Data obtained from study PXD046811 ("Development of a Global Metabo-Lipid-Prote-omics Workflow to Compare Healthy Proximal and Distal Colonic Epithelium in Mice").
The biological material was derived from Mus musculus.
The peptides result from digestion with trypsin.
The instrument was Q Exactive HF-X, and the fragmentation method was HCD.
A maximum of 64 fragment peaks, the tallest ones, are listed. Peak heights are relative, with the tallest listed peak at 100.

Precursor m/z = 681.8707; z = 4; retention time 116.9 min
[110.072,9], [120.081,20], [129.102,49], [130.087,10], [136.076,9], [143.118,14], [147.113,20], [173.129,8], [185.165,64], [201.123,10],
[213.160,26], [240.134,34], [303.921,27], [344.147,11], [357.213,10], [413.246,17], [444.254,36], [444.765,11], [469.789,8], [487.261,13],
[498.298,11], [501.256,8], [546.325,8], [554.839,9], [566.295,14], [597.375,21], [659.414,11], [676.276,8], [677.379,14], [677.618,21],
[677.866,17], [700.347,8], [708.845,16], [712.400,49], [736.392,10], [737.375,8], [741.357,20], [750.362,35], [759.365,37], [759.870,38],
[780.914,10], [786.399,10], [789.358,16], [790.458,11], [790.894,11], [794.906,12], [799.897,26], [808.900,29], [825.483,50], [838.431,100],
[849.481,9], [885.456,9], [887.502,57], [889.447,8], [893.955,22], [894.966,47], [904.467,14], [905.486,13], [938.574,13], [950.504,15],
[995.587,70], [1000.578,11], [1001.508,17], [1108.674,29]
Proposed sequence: EKVETELRGVC[Carbamidomethyl]DTVLGLLDSHLIK (high)
Modified residues: carbamidomethylation on C11
Molecular formula: C118H202N32O39S
Precursor error: +0.3 ppm
Matched intensity: 57%
Source protein: 14-3-3 protein sigma (Sfn, O70456)
Location: 86-109
Organism: Mus musculus
Residues the ladder does not order: E1-V3, E4-D12, S20-I23
Fragment ions:
110.072  imm H
129.102  y1-H2O
130.087  y1-NH3
147.113  y1
173.129  int TV-CO
185.165  int VL-CO
201.123  int TV
213.160  int VL
240.134  b2-H2O
357.213  b3
413.246  y7++
469.789  y8++
498.298  y9++
546.325  y10-NH3++
554.839  y10++
597.375  y5
677.618  precursor-NH3++++
677.866  precursor-NH3++++ isotope
708.845  b12++
712.400  y6
750.362  b13-H2O++
759.365  b13++
759.870  b13++ isotope
799.897  b14-H2O++
808.900  b14++
825.483  y7
893.955  b16++
938.574  y8
950.504  b17++
995.587  y9
1108.674  y10